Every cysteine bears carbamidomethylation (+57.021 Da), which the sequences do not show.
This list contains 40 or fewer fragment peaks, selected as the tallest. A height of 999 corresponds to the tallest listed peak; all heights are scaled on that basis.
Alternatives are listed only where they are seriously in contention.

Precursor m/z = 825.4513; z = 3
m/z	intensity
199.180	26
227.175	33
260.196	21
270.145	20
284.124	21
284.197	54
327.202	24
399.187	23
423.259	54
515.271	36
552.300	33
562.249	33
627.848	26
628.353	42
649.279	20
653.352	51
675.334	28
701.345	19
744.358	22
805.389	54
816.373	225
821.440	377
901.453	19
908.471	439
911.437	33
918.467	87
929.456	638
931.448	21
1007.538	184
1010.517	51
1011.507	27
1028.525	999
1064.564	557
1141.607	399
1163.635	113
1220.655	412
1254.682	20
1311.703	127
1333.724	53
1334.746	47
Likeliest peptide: DGTKLDADIVILGVGVSPATEYLK [firm]
Modified residues: none
Monoisotopic mass: 2473.3316 Da
Matched intensity: 93%
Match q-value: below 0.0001
Protein: Rieske domain-containing protein (SMACR_09295, A0A8S9A1D5)
Order taken from the database: D1-A7, P18-A19, L23-K24
Explained peaks: [(199.18, "int IL-CO"), (227.18, "int IL"), (260.20, "y2"), (270.15, "int PAT"), (284.20, "int ILG"), (327.20, "int LGVG"), (399.19, "int PATE"), (423.26, "y3"), (552.30, "y4"), (562.25, "int PATEY"), (627.85, "b12++"), (653.35, "y5"), (675.33, "int PATEYL"), (701.35, "b7"), (816.37, "b8"), (821.44, "y7"), (908.47, "y8"), (911.44, "b9-H2O"), (929.46, "b9"), (1007.54, "y9"), (1010.52, "b10-H2O"), (1011.51, "b10-NH3"), (1028.53, "b10"), (1064.56, "y10"), (1141.61, "b11"), (1163.64, "y11"), (1220.66, "y12"), (1254.68, "b12"), (1311.70, "b13"), (1333.72, "y13")]

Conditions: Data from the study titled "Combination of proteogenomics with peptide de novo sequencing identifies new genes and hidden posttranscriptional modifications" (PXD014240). Sample: Sordaria macrospora. Sample conditions: strain: R19027 (wild type); genotype: wild type; genome: PRJNA391581; material: mycelium; time: 7 days; medium: BMM liquid medium; method: trypsin digestion, pH 8. Proteolytic enzyme: trypsin.